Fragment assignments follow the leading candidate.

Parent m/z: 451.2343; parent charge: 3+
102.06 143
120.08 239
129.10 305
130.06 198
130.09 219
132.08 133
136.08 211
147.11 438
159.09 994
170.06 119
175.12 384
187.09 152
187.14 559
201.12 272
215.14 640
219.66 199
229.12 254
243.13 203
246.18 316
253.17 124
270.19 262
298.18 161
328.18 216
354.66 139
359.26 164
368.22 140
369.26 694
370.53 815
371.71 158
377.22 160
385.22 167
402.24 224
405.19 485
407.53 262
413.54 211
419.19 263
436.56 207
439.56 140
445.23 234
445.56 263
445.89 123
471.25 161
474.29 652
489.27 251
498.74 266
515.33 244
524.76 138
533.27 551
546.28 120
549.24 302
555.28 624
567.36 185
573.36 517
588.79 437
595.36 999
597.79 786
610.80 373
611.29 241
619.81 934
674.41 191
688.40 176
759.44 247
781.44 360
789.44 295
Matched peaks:
imm E	102.06
y1	175.12
a2	215.14
b2	243.13
y2-H2O	270.19
y9 3+	370.53
y3-NH3	385.22
y3	402.24
y10 3+	413.54
p-H2O 3+	445.23
p-NH3 3+	445.56
y8 2+	498.74
y4	515.33
y9-H2O 2+	546.28
y9 2+	555.28
y10-H2O 2+	610.80
y10-NH3 2+	611.29
y10 2+	619.81
Possible sequences: {"LEITVNELNIR plus a calcium ion in place of two protons (+37.947 Da), site not determined": "90%"}
Protein match: Paramyosin (PSYICH_LOCUS13448, A0A9P0GES1); Residues: 180-190; Protein's organism: Psylliodes chrysocephalus

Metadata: Material from Psylliodes chrysocephalus was analysed. Sample details: material: whole body, adult females (pool of 4). The digesting enzyme was trypsin. The spectra come from Q Exactive, and fragmentation was by HCD.